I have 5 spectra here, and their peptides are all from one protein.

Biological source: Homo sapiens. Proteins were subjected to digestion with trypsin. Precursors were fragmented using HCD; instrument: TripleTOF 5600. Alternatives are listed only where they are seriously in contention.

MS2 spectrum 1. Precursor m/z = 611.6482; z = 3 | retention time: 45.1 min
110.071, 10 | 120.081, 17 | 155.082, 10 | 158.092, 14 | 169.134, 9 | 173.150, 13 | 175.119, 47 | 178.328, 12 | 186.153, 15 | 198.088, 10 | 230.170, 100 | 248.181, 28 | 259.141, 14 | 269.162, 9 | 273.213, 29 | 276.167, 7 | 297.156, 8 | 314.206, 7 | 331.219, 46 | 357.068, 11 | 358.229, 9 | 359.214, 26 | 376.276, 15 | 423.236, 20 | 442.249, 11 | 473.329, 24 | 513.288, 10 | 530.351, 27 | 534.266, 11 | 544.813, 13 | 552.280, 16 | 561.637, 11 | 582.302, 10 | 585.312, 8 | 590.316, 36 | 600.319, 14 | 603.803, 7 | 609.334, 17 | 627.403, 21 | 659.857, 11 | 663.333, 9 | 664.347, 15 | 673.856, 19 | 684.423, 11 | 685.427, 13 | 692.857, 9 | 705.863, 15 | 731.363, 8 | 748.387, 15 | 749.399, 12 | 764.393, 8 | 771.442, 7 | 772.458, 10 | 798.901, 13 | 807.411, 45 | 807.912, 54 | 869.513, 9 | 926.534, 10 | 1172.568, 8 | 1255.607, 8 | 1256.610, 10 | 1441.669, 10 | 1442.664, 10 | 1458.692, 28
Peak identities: y1 (175.119) | y2 (276.167) | y3 (423.236) | y4 (552.280) | y7++ (585.312) | y9++ (664.347) | b1 (359.214) | b8++ (705.863) | y1-NH3 (158.092) | y2-NH3 (259.141) | y4-H2O (534.266) | b2-CH4SO (442.249) | b3-CH4SO (513.288) | b4-CH4SO (600.319) | b5-CH4SO (731.363) | a1 (331.219) | precursor-CH4SO+++ (590.316) | imm F (120.081) | intact tag (230.170)
Likeliest peptide: (tmt)-EM(ox)ASMK(tmt)EEFTR [high]

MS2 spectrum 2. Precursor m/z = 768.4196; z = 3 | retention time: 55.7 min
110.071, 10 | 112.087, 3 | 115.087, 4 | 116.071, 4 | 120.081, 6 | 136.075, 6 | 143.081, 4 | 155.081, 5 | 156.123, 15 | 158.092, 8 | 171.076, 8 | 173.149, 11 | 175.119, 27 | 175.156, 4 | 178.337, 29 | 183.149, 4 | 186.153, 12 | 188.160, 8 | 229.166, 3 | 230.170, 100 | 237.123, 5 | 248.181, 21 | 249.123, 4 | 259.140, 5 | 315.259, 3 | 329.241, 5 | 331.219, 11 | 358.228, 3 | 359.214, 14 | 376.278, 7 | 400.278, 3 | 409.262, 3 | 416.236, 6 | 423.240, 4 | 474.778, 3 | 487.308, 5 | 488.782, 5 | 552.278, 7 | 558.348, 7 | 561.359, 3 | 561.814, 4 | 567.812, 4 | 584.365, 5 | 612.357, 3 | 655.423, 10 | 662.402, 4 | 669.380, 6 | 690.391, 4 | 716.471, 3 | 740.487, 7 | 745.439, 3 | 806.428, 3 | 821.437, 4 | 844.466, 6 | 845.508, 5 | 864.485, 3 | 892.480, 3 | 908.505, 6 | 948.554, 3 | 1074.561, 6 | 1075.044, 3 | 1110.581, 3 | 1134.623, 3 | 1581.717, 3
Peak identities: y1 (175.119) | y3 (423.240) | y4 (552.278) | b1 (359.214) | b2 (716.471) | b3 (845.508) | b4++ (488.782) | b6 (1134.623) | b6++ (567.812) | y1-NH3 (158.092) | y2-NH3 (259.140) | a1 (331.219) | imm R-NH3 (112.087) | imm F (120.081) | intact tag (230.170)
Likeliest peptide: (tmt)-EK(tmt)EMASMK(tmt)EEFTR [high]

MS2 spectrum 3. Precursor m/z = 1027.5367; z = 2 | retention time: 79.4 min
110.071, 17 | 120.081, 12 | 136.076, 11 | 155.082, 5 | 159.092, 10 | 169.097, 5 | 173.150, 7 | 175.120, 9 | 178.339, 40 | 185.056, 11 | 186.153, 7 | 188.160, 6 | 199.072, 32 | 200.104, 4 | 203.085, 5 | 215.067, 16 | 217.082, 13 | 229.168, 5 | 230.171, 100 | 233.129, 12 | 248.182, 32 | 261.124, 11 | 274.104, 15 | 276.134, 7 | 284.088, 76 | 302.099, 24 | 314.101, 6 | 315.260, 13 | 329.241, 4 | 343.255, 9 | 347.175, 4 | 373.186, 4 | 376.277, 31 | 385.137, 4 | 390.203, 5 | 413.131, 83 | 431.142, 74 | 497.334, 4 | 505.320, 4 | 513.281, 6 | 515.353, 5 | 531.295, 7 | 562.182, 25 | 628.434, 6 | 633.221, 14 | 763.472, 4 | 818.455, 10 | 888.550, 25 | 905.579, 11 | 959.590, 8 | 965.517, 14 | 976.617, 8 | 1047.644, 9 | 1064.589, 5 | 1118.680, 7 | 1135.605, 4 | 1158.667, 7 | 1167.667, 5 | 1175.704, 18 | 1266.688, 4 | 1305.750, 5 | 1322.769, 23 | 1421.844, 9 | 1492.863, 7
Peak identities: y1 (376.277) | y5 (905.579) | y6 (976.617) | y7 (1047.644) | y8 (1118.680) | y9 (1175.704) | y10 (1322.769) | y11 (1421.844) | y12 (1492.863) | b2 (215.067) | b3 (302.099) | b4 (431.142) | b5 (562.182) | b6 (633.221) | y2-NH3 (515.353) | y3-NH3 (628.434) | y5-NH3 (888.550) | y6-NH3 (959.590) | y9-NH3 (1158.667) | y10-NH3 (1305.750) | b3-H2O (284.088) | b4-H2O (413.131) | a3 (274.104) | internal-AP (169.097) | internal-SE-H2O (199.072) | internal-GAA (200.104) | internal-MA (203.085) | internal-SE (217.082) | internal-PY-CO (233.129) | internal-PY (261.124) | internal-FGA (276.134) | imm F (120.081) | imm Y (136.076) | intact tag (230.171)
Likeliest peptide: (ac)-GDSEMAVFGAAAPYLRK(tmt) [high]

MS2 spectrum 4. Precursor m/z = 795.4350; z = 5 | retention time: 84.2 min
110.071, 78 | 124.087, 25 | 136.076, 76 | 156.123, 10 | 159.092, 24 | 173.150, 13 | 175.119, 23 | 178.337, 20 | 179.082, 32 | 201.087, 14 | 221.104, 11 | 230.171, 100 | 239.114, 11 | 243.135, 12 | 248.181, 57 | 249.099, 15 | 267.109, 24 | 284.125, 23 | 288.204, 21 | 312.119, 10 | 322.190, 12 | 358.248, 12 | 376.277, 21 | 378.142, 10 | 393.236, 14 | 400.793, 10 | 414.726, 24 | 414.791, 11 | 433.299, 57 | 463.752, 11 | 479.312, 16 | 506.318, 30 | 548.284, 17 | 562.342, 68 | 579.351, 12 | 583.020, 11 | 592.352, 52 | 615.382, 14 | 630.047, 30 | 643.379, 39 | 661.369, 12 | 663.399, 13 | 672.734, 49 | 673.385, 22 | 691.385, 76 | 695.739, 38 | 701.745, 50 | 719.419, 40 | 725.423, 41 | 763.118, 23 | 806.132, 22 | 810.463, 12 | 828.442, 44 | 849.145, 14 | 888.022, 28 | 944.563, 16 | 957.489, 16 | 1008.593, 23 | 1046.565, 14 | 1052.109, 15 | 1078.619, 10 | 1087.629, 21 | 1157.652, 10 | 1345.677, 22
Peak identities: y1 (376.277) | y2 (433.299) | y3 (562.342) | y4 (691.385) | y5 (828.442) | y5++ (414.726) | y6 (957.489) | b2++ (358.248) | b3++ (414.791) | b4++ (479.312) | b6++ (579.351) | b9++ (888.022) | b9+++ (592.352) | b10++ (944.563) | b10+++ (630.047) | b11++ (1008.593) | b11+++ (672.734) | b12++ (1052.109) | b12+++ (701.745) | b13++ (1087.629) | b13+++ (725.423) | b14+++ (763.118) | b15+++ (806.132) | b16+++ (849.145) | b5-NH3++ (506.318) | b13-H2O++ (1078.619) | internal-EA (201.087) | internal-EH-CO (239.114) | internal-LE (243.135) | internal-EH-H2O (249.099) | internal-EH (267.109) | imm H (110.071) | intact tag (230.171)
Likeliest peptide: (tmt)-K(tmt)QLEAEK(tmt)MELQSALEEAEASLEHEEGK(tmt) [high]

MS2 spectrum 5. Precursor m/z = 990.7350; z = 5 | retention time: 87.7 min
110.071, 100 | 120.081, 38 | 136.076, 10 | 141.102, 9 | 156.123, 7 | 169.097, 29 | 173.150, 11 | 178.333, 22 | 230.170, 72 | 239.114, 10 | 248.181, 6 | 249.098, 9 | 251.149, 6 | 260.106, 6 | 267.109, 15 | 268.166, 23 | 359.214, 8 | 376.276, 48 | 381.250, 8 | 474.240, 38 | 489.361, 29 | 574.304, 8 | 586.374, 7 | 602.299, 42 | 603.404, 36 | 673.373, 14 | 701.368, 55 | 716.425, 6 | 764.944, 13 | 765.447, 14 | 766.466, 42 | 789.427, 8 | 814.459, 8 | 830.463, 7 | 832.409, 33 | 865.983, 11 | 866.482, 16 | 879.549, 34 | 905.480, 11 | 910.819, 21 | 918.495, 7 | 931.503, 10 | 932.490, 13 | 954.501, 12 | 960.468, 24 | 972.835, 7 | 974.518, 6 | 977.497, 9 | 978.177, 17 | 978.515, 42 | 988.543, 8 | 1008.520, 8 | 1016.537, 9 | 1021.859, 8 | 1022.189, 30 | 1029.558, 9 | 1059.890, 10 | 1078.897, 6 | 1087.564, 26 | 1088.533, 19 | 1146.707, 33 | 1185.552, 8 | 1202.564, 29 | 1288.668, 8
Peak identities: y1 (376.276) | y2 (489.361) | y3 (603.404) | y4 (766.466) | y5 (879.549) | y8 (1146.707) | b1 (359.214) | b2 (474.240) | b3 (602.299) | b4 (701.368) | b5 (832.409) | b6 (960.468) | b7 (1088.533) | b8 (1202.564) | b13++ (1008.520) | b17+++ (910.819) | b18+++ (954.501) | b19+++ (978.177) | b20+++ (1021.859) | y3-NH3 (586.374) | b8-NH3 (1185.552) | a3 (574.304) | a4 (673.373) | internal-PA-CO (141.102) | internal-PA (169.097) | internal-HE-CO (239.114) | internal-HE-H2O (249.098) | internal-LH (251.149) | internal-MQ (260.106) | internal-HE (267.109) | internal-PAV (268.166) | internal-PAVL (381.250) | imm H (110.071) | imm F (120.081) | imm Y (136.076) | intact tag (230.170) | b19+++ 13C (978.515)
Likeliest peptide: (tmt)-EDQVMQQNPPK(tmt)FDK(tmt)IEDMAMLTFLHEPAVLYNLK(tmt) [high]

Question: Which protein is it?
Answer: Myosin-7 (MYH7, P12883).